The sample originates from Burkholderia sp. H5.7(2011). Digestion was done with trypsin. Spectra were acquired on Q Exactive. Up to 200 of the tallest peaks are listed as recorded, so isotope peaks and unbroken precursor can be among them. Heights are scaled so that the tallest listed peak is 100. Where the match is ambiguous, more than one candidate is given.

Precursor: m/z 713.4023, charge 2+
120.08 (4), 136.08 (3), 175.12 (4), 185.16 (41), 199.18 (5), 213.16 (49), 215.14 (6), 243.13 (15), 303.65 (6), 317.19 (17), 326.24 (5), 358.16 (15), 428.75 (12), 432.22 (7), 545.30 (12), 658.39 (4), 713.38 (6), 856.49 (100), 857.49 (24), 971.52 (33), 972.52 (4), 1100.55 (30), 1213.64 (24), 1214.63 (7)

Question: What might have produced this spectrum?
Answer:
#1 VLLEDPTLIDAAR: almost certain, 99%

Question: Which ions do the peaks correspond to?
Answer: 175.12 -> y1; 185.16 -> a2; 213.16 -> b2; 215.14 -> int TL; 243.13 -> int LE; 317.19 -> y3; 326.24 -> b3; 358.16 -> int LED; 428.75 -> y8++; 432.22 -> y4; 545.30 -> y5; 658.39 -> y6; 856.49 -> y8; 857.49 -> y8 isotope; 971.52 -> y9; 972.52 -> y9 isotope; 1100.55 -> y10; 1213.64 -> y11

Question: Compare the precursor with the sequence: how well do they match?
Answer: From the calculated m/z, 713.4010, an error of +1.8 ppm follows.

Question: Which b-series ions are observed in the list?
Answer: b2 and b3.

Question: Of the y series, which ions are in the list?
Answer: y1, y3, y4, y5, y6, y8, y9, y10 and y11.

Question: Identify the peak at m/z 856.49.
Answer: m/z 856.49 represents y8, namely the last 8 residues (PTLIDAAR), charge 1+.